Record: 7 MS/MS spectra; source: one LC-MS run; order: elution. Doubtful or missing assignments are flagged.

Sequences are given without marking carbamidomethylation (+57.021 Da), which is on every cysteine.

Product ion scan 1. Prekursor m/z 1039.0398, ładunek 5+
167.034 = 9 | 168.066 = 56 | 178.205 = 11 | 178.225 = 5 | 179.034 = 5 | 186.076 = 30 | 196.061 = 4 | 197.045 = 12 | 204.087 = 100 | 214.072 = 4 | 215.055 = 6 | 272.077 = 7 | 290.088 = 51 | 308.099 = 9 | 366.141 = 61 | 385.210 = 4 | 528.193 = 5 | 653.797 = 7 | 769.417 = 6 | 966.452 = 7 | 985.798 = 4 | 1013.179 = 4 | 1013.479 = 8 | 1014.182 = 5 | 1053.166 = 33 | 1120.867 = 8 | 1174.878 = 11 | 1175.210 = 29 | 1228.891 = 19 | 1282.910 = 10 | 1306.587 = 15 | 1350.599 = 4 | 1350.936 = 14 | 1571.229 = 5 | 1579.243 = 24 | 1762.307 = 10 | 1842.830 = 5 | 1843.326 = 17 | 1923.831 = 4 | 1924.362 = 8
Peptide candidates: no reliable match

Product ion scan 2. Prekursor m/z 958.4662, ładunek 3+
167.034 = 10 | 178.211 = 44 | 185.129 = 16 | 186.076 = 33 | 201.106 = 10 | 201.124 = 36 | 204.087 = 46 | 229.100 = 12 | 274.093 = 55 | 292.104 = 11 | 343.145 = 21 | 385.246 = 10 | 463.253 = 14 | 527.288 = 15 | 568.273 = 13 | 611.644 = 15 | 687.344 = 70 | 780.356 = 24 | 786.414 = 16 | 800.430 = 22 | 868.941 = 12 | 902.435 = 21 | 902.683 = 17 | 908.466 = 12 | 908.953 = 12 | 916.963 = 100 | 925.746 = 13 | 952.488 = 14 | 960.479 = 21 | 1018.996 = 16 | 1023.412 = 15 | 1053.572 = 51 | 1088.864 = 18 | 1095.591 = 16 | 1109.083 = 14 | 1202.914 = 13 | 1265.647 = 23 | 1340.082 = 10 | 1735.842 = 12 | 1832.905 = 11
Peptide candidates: unknown

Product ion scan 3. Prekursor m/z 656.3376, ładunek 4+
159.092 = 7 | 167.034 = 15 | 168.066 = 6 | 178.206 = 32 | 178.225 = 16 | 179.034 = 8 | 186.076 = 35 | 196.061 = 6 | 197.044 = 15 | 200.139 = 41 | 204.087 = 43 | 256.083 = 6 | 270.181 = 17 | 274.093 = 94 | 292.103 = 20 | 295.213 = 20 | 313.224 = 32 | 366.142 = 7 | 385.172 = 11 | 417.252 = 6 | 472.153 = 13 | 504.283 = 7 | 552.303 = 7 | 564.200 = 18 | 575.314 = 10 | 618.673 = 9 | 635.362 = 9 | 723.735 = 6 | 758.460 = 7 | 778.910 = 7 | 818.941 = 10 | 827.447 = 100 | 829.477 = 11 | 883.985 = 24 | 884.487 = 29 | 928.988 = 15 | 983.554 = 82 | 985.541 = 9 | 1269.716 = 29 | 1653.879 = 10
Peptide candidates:
- AKLPDATPTELAELVNKR plus O-linked sugar of composition HexNAc1Hex1NeuAc1 (+656.228 Da), site not determined (very likely, 90%)
Fragment ions: [(168.07, "HexNAc-2H2O oxonium"), (186.08, "HexNAc-H2O oxonium"), (200.14, "b2"), (204.09, "HexNAc oxonium"), (274.09, "NeuAc-H2O oxonium"), (292.10, "NeuAc oxonium"), (295.21, "b3-H2O"), (313.22, "b3"), (366.14, "HexHexNAc oxonium"), (385.17, "int. PDAT"), (417.25, "y3"), (635.36, "y11(2+)"), (723.74, "Y1(3+)"), (758.46, "y6"), (778.91, "y14(2+)"), (818.94, "y15-NH3(2+)"), (827.45, "y15(2+)"), (883.99, "y16(2+)"), (884.49, "y16(2+) isotope"), (983.55, "Y0(2+)"), (1269.72, "y11"), (1653.88, "y15")]

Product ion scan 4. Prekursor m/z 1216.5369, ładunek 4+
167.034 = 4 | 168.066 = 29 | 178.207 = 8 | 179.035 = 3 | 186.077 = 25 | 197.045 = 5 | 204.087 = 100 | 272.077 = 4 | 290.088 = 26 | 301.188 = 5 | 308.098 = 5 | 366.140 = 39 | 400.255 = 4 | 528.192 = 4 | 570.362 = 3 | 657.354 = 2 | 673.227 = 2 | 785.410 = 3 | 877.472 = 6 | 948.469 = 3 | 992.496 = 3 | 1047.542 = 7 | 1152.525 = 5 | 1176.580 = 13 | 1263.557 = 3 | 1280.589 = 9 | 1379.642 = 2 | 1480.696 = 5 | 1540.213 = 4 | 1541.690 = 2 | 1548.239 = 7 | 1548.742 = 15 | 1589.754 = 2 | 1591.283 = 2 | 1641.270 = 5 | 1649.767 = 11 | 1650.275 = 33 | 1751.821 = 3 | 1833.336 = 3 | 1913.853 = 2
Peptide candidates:
- LSVDKNQYVEPEN[Glycan:HexNAc4Hex4NeuGc1]VTVQCDSGYGIVGPK (very likely, 90%)
Fragment ions: [(168.07, "HexNAc-2H2O oxonium"), (186.08, "HexNAc-H2O oxonium"), (204.09, "HexNAc oxonium"), (290.09, "NeuGc-H2O oxonium"), (301.19, "y3"), (308.10, "NeuGc oxonium"), (366.14, "HexHexNAc oxonium"), (400.26, "y4"), (528.19, "Hex2HexNAc oxonium"), (570.36, "y6"), (657.35, "b6"), (785.41, "b7"), (877.47, "y9"), (948.47, "b8"), (992.50, "y10"), (1047.54, "b9"), (1152.53, "y11"), (1176.58, "b10"), (1263.56, "b22(2+)"), (1280.59, "y12"), (1379.64, "y13"), (1480.70, "y14"), (1548.24, "Y0(2+)"), (1548.74, "Y0(2+) isotope"), (1649.77, "Y1(2+)"), (1650.28, "Y1(2+) isotope")]

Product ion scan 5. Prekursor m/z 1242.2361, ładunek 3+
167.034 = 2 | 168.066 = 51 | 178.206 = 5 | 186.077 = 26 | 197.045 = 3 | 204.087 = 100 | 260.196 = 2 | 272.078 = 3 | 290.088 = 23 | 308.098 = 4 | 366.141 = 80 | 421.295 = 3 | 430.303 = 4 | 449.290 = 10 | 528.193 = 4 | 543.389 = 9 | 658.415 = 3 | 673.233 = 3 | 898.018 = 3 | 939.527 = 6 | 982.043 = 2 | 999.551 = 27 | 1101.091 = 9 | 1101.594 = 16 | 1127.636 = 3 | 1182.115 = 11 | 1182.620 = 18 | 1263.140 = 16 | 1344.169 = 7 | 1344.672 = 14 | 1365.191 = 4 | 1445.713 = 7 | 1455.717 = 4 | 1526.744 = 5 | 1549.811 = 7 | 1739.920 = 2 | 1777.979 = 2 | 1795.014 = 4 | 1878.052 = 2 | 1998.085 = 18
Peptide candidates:
- VVLHPN[Glycan:HexNAc4Hex5NeuGc1]YSQVDIGLIK (very likely, 90%)
Fragment ions: [(168.07, "HexNAc-2H2O oxonium"), (186.08, "HexNAc-H2O oxonium"), (204.09, "HexNAc oxonium"), (260.20, "y2"), (290.09, "NeuGc-H2O oxonium"), (308.10, "NeuGc oxonium"), (366.14, "HexHexNAc oxonium"), (421.30, "a4"), (430.30, "y4"), (449.29, "b4"), (528.19, "Hex2HexNAc oxonium"), (543.39, "y5"), (658.42, "y6"), (898.02, "Y0(2+)"), (999.55, "Y1(2+)"), (1101.09, "Y2(2+)"), (1101.59, "Y2(2+) isotope"), (1182.12, "Y3(2+)"), (1182.62, "Y3(2+) isotope"), (1263.14, "Y4(2+)"), (1344.17, "Y5(2+)"), (1344.67, "Y5(2+) isotope"), (1795.01, "Y0"), (1998.09, "Y1")]

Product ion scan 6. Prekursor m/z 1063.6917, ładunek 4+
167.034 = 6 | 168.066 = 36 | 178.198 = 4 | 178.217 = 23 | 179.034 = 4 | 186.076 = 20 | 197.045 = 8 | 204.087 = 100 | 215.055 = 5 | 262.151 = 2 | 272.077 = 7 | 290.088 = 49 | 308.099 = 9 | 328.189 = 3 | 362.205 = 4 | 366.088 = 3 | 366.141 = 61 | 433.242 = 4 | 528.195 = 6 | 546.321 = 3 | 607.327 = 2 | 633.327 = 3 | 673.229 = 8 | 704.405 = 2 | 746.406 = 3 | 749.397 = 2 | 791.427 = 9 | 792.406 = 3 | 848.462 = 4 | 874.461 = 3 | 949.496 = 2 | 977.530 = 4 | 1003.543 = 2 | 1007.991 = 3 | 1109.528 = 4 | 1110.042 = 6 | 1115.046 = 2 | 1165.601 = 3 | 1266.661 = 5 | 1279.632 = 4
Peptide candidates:
- VIDFN[Glycan:HexNAc4Hex5NeuGc2]CTTSSVSSALANTK (very likely, 90%)
Fragment ions: [(168.07, "HexNAc-2H2O oxonium"), (186.08, "HexNAc-H2O oxonium"), (204.09, "HexNAc oxonium"), (290.09, "NeuGc-H2O oxonium"), (308.10, "NeuGc oxonium"), (328.19, "b3"), (362.21, "y3"), (366.14, "HexHexNAc oxonium"), (433.24, "y4"), (528.20, "Hex2HexNAc oxonium"), (546.32, "y5"), (704.41, "y7"), (791.43, "y8"), (977.53, "y10"), (1007.99, "Y0(2+)"), (1109.53, "Y1(2+)"), (1165.60, "y12"), (1266.66, "y13")]

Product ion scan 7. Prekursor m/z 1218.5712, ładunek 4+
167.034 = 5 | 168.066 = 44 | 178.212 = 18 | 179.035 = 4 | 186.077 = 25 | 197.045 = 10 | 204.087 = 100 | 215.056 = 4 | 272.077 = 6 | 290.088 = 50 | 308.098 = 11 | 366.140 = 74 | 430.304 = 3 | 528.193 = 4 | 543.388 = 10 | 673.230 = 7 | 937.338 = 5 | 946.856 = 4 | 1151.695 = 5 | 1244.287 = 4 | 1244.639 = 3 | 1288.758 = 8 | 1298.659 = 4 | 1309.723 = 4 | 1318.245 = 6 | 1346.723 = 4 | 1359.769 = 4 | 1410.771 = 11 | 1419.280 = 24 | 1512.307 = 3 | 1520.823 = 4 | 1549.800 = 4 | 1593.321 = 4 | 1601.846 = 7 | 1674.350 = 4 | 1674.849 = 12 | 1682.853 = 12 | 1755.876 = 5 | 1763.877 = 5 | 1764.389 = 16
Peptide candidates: no reliable match

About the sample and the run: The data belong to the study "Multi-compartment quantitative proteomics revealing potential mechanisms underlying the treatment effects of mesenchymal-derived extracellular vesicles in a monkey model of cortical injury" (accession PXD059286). The material is from Macaca mulatta. Conditions of this sample: material: depleted plasma; health: cortical injury of primary motor cortex; time: 14 days after injury (before second infusion). Cleavage enzyme: trypsin. Instrument = Orbitrap Fusion Lumos; fragmentation = HCD.